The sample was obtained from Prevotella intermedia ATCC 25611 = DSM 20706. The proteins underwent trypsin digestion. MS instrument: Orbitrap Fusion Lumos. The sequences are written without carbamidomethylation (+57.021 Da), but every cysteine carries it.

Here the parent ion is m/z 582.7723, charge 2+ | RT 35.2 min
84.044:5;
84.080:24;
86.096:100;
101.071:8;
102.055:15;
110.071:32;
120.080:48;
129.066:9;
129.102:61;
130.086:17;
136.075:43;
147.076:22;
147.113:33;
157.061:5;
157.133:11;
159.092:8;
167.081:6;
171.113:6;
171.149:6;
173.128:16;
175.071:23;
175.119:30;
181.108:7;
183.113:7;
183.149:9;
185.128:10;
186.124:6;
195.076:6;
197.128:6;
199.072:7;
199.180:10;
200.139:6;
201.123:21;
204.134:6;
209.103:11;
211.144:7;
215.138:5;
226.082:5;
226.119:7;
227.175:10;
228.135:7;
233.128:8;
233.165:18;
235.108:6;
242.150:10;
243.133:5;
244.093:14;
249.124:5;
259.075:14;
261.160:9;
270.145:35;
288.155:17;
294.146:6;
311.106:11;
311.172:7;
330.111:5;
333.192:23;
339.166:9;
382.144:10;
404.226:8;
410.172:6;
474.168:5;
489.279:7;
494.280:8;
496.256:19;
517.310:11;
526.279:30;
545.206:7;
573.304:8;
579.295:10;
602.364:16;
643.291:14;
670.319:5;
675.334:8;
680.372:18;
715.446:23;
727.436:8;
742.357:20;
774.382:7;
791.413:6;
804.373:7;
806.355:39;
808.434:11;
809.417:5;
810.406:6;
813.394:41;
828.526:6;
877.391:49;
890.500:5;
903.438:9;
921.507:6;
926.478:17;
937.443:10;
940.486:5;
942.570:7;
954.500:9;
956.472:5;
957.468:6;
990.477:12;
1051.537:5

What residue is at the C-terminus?
Residue: lysine (K).

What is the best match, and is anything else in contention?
{"SSLAYM(+15.99)YWK": "99%"}

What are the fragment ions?
147.113: y1
333.192: y2
496.256: y3
643.291: y4
806.355: y5
877.391: y6
990.477: y7
175.071: b2
288.155: b3
129.102: y1-H2O
130.086: y1-NH3
579.295: y4-CH4SO
742.357: y5-CH4SO
813.394: y6-CH4SO
926.478: y7-CH4SO
157.061: b2-H2O
270.145: b3-H2O
147.076: a2
382.144: int(AYM(+15.99))
474.168: int(YM(+15.99)Y)
545.206: int(AYM(+15.99)Y)
84.080: imm. K-NH3
86.096: imm. L/I
136.075: imm. Y
159.092: imm. W

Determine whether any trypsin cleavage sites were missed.
Zero missed sites.

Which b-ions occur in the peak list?
b2 and b3.